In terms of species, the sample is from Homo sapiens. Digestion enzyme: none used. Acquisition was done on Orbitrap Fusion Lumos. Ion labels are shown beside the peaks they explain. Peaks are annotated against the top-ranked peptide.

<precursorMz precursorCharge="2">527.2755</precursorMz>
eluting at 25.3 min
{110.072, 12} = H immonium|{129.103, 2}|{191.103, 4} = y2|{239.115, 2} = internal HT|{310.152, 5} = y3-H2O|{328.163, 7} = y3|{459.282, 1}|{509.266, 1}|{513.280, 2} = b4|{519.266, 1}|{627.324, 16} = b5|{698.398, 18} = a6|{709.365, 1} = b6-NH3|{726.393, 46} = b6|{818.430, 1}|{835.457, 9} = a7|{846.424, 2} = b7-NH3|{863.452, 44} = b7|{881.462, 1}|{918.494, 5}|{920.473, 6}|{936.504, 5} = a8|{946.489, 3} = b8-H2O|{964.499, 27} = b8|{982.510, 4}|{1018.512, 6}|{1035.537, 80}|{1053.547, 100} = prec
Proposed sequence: RELNNVHTA - 0.99
Modifications: none | Molecular formula: C43H72N16O15 | Calculated monoisotopic mass: 1052.5363 Da | Precursor error: +0.1 ppm | Bond coverage: 5 of 8 | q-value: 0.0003 | Measured neutral mass: 1052.536 Da | Stretches of unproven order: R1-N4